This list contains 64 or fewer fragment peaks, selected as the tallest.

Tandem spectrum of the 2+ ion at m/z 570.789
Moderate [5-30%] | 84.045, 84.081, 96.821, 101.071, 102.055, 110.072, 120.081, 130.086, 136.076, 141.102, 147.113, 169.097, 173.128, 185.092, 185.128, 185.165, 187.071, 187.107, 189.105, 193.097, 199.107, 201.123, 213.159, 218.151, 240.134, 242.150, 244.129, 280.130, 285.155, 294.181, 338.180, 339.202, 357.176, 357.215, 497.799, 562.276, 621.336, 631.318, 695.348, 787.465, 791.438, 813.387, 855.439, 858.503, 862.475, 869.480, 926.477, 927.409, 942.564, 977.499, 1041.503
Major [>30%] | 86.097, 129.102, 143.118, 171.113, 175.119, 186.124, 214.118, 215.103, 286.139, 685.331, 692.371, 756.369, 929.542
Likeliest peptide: VDAVASM[Oxidation]LYR
Posterior probability: 0.99
Calculated monoisotopic mass: 1139.5645 Da
Cleavages seen: 7 of 9
Neutral mass: 1139.563 Da
Stretches of unproven order: S6-L8
Fragment ions: 86.097 immonium L/I; 136.076 immonium Y; 175.119 y1; 187.107 a2; 215.103 b2; 242.150 internal-AVA; 286.139 b3; 338.180 y2; 357.176 internal-DAVA; 562.276 precursor-NH3 2+; 621.336 y5-CH4SO; 685.331 y5; 692.371 y6-CH4SO; 756.369 y6; 791.438 y7-CH4SO; 855.439 y7; 862.475 y8-CH4SO; 926.477 y8; 977.499 y9-CH4SO; 1041.503 y9

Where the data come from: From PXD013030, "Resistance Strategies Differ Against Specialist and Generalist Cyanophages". Recorded for this sample: organism: Synechococcus; treatment: cyanophage infection. Protease used: trypsin. Instrument: Q Exactive; fragmentation: HCD.